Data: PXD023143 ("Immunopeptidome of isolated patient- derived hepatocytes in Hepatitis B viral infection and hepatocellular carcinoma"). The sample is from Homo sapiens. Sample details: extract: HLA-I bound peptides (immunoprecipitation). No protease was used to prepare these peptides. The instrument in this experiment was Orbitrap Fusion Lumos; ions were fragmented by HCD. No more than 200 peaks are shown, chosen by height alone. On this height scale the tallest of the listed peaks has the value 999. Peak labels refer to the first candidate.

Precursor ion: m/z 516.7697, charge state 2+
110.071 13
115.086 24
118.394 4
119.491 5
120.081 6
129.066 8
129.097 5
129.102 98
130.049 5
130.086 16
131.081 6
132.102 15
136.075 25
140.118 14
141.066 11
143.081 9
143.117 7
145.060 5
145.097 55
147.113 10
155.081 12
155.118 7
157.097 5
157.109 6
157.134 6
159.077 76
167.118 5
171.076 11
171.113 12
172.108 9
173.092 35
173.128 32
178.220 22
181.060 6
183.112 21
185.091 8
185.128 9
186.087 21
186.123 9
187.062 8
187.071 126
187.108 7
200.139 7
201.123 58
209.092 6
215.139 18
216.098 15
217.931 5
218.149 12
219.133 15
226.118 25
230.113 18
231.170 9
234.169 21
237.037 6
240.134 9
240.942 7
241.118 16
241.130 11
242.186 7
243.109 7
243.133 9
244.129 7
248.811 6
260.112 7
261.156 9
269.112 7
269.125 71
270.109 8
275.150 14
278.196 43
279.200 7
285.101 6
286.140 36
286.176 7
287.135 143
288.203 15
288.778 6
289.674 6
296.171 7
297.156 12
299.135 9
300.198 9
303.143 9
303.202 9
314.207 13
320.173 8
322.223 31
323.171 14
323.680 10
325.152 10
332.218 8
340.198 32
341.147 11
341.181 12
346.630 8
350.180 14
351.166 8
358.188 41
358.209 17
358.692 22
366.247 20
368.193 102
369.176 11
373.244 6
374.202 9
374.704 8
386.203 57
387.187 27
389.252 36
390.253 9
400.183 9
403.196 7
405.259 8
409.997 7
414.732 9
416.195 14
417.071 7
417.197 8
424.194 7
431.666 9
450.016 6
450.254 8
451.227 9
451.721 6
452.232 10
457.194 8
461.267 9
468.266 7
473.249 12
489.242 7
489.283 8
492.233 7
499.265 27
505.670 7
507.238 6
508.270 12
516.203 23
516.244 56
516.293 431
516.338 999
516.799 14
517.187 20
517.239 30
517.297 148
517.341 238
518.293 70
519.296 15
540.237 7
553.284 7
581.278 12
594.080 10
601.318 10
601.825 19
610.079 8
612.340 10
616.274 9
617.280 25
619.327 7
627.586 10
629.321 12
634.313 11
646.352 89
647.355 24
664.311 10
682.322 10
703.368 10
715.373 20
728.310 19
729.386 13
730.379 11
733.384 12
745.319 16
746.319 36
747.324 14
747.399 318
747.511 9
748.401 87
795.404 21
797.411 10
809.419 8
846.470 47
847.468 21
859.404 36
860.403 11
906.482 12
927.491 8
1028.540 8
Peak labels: y1 = 132.102, a2 = 159.077, b2 = 187.071, b3 = 286.140, y2 = 288.203, y5²⁺ = 323.680, b4-H2O = 369.176, y6²⁺ = 374.202, y6²⁺ M+1 = 374.704, b4 = 387.187, y3 = 389.252, y3 M+1 = 390.253, y7-H2O²⁺ = 414.732, y8-H2O²⁺ = 450.254, b8²⁺ = 451.227, y5-NH3 = 629.321, y5 = 646.352, y5 M+1 = 647.355, b7-NH3 = 728.310, y6-H2O = 729.386, y6-NH3 = 730.379, y6 = 747.399, y6 M+1 = 748.401, y7 = 846.470, y7 M+1 = 847.468
Candidate sequences:
  DAVTQETRI | 99%
Elemental formula: C42H73N13O17 | Theoretical neutral mass: 1031.5247 Da | Organism: Homo sapiens